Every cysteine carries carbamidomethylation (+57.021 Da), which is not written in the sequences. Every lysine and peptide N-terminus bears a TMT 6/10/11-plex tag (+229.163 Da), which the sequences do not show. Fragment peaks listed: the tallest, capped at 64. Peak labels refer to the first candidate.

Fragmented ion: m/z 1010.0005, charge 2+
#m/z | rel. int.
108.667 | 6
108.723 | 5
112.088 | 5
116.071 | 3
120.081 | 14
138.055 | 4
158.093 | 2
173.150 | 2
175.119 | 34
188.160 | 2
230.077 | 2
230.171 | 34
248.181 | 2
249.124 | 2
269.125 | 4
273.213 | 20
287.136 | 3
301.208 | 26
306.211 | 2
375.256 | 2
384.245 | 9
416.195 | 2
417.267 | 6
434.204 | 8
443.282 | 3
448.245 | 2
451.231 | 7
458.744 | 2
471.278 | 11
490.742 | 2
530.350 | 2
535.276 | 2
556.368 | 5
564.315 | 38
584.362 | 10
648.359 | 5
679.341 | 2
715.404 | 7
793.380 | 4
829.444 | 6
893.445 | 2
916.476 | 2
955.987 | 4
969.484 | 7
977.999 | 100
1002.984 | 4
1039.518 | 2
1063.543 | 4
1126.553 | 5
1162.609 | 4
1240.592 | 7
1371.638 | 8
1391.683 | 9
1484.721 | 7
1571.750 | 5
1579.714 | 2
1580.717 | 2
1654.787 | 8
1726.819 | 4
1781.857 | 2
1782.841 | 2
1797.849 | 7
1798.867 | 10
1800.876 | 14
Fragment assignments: y1 +R at 175.119, y3 +FE at 451.231, y4 +I at 564.315, y5 +D at 679.341, y6 +N at 793.380, y8 +FV at 1039.518, y9 +S at 1126.553, y10 +N at 1240.592, y11 +M at 1371.638, y12 +I at 1484.721, y13 +S at 1571.750, b1 +A at 301.208, b2 +M[+15.9949] at 448.245, b3 +S at 535.276, b4 +I at 648.359, b6 +MN at 893.445, y1-NH3 at 158.093, y2-NH3 at 287.136, y3-NH3 at 434.204, y14-CH4SO at 1654.787, b2-CH4SO at 384.245, b3-CH4SO at 471.278, b4-CH4SO at 584.362, b5-CH4SO at 715.404, b6-CH4SO at 829.444, b7-CH4SO at 916.476, b8-CH4SO at 1063.543, b9-CH4SO at 1162.609, b11-CH4SO at 1391.683, a1 at 273.213, precursor-CH4SO++ at 977.999, immonium R-NH3 at 112.088, immonium F at 120.081, tag ion at 230.171
Top candidate: AM[+15.9949]SIMNSFVNDIFER (80%); AM[+15.9949]SIMNSFVNDLFER (15%)
I/L variants: identical fragment masses.
Precursor neutral mass: 2017.986 Da

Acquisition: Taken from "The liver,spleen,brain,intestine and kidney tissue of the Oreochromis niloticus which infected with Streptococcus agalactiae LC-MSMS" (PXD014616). Sample organism: Oreochromis niloticus niloticus. Conditions of this sample: fraction: 5. Proteins were digested with trypsin. MS/MS on Q Exactive, fragmentation by HCD.